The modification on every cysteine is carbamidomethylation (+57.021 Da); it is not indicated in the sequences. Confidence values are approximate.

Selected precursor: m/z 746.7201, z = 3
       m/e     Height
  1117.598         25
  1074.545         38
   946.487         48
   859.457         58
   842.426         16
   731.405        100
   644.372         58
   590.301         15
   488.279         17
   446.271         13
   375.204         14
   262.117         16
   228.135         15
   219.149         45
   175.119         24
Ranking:
- VFGGLTLLDTM(ox)QSQSGVEAIR, 0.90
Modifications: oxidation on M11
Molecular formula: C96H160N26O33S
Share of listed intensity explained: 87%
Backbone bonds with an ion: 7 of 20
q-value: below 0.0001
From protein: Ribonucleoside-diphosphate reductase subunit beta (nrdF, A0AAX1K4Q9)
Position in protein: 58-78
Taxon: Streptococcus mutans
Stretches of unproven order: V1-M11, G16-V17, E18-I20
Peak assignments: y1 175.119, y4 488.279, y6 644.372, y7 731.405, y8 859.457, y9 946.487, y10 1074.545, y8-NH3 842.426, a2 219.149, internal-GGL 228.135, internal-FGG 262.117

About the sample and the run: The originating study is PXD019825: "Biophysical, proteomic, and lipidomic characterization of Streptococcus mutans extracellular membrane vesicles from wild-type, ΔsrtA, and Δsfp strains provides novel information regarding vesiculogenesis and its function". Derived from Streptococcus mutans serotype C. Recorded for this sample: material: cytoplasmic membrane; medium: Terleckyj defined medium; genotype: srtA deletion. Protein digestion was performed with trypsin. The measurements were made on Q Exactive HF.